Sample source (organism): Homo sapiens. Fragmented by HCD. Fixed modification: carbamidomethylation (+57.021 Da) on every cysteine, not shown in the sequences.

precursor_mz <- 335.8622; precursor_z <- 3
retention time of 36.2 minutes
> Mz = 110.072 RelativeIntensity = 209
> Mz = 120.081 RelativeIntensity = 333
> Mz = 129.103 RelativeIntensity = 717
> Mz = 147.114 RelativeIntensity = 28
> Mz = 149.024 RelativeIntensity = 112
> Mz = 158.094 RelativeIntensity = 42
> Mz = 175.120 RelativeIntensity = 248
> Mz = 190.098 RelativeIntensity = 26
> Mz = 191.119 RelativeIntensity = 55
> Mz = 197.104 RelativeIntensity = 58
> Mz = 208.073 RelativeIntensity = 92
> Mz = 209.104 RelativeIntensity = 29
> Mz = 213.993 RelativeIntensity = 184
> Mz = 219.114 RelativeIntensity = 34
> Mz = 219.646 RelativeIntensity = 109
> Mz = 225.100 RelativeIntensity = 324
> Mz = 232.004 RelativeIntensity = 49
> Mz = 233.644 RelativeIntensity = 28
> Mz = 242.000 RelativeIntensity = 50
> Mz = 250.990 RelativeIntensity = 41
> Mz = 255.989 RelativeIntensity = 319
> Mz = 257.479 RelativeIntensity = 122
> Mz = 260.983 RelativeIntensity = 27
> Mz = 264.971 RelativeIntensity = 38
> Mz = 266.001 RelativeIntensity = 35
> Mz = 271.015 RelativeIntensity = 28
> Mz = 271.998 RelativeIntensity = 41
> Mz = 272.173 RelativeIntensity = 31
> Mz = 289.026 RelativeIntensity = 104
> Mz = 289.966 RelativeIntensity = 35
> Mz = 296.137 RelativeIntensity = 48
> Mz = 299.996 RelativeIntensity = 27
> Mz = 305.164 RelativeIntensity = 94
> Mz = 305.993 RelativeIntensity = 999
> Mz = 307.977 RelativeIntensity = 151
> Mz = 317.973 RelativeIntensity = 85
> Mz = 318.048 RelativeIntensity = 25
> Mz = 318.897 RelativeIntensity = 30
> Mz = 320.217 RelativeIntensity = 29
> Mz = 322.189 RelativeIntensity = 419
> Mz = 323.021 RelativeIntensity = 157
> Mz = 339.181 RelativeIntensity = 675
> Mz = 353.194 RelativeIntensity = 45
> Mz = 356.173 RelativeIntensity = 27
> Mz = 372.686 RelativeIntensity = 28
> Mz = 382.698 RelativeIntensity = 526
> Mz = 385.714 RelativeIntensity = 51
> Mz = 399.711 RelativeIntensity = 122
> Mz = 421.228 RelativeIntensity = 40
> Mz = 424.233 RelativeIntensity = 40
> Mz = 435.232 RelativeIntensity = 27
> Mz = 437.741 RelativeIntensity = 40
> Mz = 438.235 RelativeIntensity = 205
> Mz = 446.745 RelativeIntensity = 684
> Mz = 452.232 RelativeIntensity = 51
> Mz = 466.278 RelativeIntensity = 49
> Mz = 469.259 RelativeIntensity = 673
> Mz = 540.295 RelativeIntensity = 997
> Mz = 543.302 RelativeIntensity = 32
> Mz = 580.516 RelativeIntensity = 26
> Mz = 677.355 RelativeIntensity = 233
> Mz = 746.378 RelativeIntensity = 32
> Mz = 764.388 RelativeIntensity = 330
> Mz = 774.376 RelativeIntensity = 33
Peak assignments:
175.120 → y1+ +R
322.189 → y2+ +F
469.259 → y3+ +F
540.295 → y4+ +A
677.355 → y5+ +H
339.181 → y5++
764.388 → y6+ +S
382.698 → y6++
446.745 → y7++ +K
466.278 → b4+
233.644 → b4++
158.094 → y1-NH3+
305.164 → y2-NH3+
452.232 → y3-NH3+
746.378 → y6-H2O+
437.741 → y7-H2O++
438.235 → y7-NH3++
191.119 → int(AF-CO)
197.104 → int(SH-CO)
209.104 → int(HA)
219.114 → int(AF)
225.100 → int(SH)
296.137 → int(SHA)
353.194 → int(KSH)
356.173 → int(HAF)
424.233 → int(KSHA)
110.072 → Imm-H
120.081 → Imm-F
ID: IKSHAFFR
Chance of being right: 99%
Intensity explained: 62% | Order not fixed by the main ion series: none